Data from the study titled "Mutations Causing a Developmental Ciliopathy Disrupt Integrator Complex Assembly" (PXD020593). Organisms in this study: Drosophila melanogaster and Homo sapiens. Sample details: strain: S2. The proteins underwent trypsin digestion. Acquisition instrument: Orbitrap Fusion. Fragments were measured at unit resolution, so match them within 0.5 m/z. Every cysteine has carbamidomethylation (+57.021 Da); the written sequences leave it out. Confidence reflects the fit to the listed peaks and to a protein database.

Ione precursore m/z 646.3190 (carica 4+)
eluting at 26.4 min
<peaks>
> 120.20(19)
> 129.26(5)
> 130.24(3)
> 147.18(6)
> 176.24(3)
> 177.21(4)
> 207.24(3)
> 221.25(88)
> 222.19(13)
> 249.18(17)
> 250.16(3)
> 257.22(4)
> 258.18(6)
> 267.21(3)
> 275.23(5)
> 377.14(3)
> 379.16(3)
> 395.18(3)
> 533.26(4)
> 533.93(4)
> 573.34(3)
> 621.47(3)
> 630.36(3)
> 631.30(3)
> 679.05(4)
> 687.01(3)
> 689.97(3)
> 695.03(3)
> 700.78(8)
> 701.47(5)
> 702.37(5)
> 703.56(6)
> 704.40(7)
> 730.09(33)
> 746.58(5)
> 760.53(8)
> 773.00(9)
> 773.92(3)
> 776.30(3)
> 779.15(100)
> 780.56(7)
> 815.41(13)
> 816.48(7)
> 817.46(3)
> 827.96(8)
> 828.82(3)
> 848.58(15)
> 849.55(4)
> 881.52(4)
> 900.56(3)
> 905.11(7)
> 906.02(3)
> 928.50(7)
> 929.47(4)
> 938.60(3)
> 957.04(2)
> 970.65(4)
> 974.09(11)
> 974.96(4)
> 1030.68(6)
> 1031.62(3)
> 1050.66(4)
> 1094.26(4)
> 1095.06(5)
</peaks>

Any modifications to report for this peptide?
No modification to report.

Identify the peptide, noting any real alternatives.
TFFSCMLHSDKYHILENALQK
Confidence in the match: 99%

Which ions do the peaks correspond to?
imm F at 120.20, y1 at 147.18, a2 at 221.25, b2 at 249.18, y2-NH3 at 258.18, y2 at 275.23, y9 2+ at 533.26, y5 at 573.34, y11 2+ at 679.05, y6 at 702.37, y18 3+ at 730.09, y19-H2O 3+ or y19-NH3 3+ at 773.00, y7 at 815.41, y7 13C at 816.48, b13 2+ at 827.96, y14 2+ at 848.58, y15 2+ at 905.11, y8 at 928.50, y8 13C at 929.47, y16 2+ at 970.65, y17 2+ at 1050.66

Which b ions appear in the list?
b2 and b13.

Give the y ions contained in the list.
y1, y2, y5, y6, y7, y8, y9, y11, y14, y15, y16, y17 and y18.

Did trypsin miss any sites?
1 skipped, after K11.

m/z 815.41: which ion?
The identity of the m/z 815.41 peak is y7: the last 7 residues (LENALQK), charge 1+.